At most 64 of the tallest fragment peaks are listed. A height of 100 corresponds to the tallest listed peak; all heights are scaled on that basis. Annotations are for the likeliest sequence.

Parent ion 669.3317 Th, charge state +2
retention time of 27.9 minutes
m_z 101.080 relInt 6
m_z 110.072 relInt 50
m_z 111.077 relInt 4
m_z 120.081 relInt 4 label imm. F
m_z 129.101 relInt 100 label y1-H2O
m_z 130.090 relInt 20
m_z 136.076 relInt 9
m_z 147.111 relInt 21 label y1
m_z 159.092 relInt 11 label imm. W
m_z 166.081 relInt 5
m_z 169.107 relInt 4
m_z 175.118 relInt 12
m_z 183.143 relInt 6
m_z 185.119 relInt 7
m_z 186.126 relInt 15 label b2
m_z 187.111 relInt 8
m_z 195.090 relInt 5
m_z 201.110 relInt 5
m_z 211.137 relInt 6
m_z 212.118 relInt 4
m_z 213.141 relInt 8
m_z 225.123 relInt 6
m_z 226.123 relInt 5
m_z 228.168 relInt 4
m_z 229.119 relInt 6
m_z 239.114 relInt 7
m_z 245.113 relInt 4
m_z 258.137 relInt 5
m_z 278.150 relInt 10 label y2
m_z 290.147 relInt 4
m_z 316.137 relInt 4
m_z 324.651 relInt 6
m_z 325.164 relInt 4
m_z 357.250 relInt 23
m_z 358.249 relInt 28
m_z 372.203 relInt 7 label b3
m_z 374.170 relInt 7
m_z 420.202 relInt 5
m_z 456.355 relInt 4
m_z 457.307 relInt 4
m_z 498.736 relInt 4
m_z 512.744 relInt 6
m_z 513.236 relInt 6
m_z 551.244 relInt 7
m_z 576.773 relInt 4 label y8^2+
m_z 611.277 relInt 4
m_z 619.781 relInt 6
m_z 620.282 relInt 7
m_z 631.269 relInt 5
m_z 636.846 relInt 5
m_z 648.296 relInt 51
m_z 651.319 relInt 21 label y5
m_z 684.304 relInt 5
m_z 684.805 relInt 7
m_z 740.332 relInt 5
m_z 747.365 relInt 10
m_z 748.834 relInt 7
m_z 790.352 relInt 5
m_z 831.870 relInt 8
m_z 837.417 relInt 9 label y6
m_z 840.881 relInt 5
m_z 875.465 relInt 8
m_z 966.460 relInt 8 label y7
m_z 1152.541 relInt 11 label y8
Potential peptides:
#1 GKWEK(+58.01)PFEMK (prob. 75%)

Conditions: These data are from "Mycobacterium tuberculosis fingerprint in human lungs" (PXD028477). Organisms in this study: Homo sapiens and Mycobacterium tuberculosis H37Rv. Sample conditions: material: exhaled breath condensate; extract: total protein, trypsin digest. Protein digestion was performed with trypsin. MS used: Q Exactive HF-X.